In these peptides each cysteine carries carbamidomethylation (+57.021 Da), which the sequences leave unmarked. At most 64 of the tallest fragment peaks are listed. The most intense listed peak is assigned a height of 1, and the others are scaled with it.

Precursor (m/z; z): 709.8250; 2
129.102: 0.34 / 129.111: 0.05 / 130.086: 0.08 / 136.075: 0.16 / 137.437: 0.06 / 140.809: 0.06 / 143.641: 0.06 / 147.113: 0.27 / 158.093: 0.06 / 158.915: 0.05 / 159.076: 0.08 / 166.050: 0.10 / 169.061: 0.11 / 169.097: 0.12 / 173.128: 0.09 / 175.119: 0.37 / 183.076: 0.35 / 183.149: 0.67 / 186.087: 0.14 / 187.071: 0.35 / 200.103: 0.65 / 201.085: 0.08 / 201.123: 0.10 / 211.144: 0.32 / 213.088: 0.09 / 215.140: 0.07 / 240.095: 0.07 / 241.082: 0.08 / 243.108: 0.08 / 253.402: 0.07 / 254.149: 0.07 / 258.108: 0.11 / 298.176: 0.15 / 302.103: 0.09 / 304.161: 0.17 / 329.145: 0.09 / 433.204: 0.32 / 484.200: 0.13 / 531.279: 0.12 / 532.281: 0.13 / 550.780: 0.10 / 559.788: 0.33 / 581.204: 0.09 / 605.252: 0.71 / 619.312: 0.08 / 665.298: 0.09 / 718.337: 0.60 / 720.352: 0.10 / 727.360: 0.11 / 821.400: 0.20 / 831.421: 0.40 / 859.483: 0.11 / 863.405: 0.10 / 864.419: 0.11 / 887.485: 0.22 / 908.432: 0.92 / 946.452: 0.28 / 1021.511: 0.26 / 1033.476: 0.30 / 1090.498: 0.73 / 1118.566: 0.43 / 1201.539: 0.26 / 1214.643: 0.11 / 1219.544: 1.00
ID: AQEGSDLLGDEER - 0.99
Modifications: none
Matched intensity: 50%
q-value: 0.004
Neutral mass: 1417.635 Da
Order taken from the database: A1-Q2, G9-D10
Assignments: 158.093 y1-NH3, 159.076 int EG-CO, 169.061 int EG-H2O, 175.119 y1, 183.076 b2-NH3, 187.071 int EG, 200.103 b2, 240.095 int QE-H2O, 258.108 int QE, 304.161 y2, 329.145 b3, 433.204 y3, 605.252 y5, 665.298 y12-H2O++, 718.337 y6, 831.421 y7, 946.452 y8, 1033.476 y9, 1090.498 y10, 1201.539 y11-H2O, 1219.544 y11

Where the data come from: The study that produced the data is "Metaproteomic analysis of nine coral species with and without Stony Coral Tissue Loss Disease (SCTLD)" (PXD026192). Sample details: organism: Pseudodiploria clivosa; material: coral nubbin (tissue with skeleton). Digested with trypsin. The peptides were measured on Orbitrap Fusion Lumos.